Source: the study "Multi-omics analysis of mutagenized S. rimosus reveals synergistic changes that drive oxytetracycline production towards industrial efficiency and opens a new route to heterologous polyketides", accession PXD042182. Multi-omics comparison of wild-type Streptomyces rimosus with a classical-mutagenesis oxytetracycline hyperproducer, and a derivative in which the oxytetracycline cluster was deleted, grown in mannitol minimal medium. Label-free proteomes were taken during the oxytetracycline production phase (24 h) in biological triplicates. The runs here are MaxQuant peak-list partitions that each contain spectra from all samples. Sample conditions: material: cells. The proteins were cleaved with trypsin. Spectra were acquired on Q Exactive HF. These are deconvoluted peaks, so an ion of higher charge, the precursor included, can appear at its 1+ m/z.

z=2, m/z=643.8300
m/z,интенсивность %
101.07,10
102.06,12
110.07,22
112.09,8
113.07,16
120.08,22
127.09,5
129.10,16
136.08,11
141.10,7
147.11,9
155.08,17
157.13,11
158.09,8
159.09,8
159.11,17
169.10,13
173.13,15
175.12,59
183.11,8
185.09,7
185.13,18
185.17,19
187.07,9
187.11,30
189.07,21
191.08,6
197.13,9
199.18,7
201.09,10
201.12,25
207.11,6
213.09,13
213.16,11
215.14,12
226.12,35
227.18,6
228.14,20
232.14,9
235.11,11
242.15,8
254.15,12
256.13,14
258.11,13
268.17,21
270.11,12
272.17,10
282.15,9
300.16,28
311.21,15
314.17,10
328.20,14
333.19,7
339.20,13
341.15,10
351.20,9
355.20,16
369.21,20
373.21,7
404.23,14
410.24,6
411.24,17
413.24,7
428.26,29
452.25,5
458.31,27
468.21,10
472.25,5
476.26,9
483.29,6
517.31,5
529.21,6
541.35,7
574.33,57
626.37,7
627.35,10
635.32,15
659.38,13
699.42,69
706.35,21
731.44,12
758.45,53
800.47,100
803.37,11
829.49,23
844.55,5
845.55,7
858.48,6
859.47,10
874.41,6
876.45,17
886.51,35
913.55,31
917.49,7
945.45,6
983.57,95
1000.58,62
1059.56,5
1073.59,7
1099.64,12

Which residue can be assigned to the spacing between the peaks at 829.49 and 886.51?
Between the peaks lies a gap of 57.02, matching glycine (G), for which the residue mass is 57.02.

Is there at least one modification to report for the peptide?
No, there is none to report.

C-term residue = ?
Arginine [R].

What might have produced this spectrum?
1. GMDPGALAGLAGTR (confidence 0.99)

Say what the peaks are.
112.09 [R-NH3 immonium]; 158.09 [y1-NH3]; 175.12 [y1]; 189.07 [b2]; 226.12 [int PGA]; 242.15 [int GAL]; 270.11 [int DPG]; 333.19 [y3]; 339.20 [int PGAL]; 341.15 [int DPGA]; 404.23 [y4]; 410.24 [int PGALA]; 483.29 [y11-H2O++]; 517.31 [y5]; 529.21 [b6]; 574.33 [y6]; 635.32 [precursor-NH3++]; 758.45 [y8]; 829.49 [y9]; 886.51 [y10]; 983.57 [y11]